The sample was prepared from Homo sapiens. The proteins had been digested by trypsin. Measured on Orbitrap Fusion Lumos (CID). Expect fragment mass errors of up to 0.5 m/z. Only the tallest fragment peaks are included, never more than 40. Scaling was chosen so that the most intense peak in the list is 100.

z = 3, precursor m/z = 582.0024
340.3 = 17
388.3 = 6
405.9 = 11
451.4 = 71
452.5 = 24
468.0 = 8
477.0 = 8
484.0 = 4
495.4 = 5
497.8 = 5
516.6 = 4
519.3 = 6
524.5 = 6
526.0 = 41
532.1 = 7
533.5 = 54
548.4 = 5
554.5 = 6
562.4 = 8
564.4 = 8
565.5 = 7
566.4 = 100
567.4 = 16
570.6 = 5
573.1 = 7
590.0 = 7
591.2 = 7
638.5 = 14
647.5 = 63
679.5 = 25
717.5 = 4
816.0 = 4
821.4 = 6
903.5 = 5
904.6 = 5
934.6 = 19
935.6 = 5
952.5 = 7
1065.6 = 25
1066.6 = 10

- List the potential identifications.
  LDLVHTAALMLDK(+304.21) (confident)

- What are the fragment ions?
  451.4: y1
566.4: y2
679.5: y3
405.9: y4(2+)
497.8: y6(2+)
816.0: y12(2+)
821.4: b8
934.6: b9
468.0: b9(2+)
590.0: b11(2+)
647.5: b12(2+)
548.4: y2-H2O
638.5: b12-H2O(2+)
340.3: b6(2+) or y3(2+)
533.5: y7(2+) or b10(2+)
1065.6: y7 or b10
452.5: y1+i
567.4: y2+i
935.6: b9+i

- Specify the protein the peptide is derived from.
  U5 small nuclear ribonucleoprotein 200 kDa helicase (SNRNP200, O75643), residues 954 to 966.

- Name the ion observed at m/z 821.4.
  m/z 821.4 is due to b8, that is, the first 8 residues (LDLVHTAA), charge 1+.

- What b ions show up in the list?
  b8, b9, b11 and b12.

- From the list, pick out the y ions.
  y1, y2, y3, y4, y6 and y12.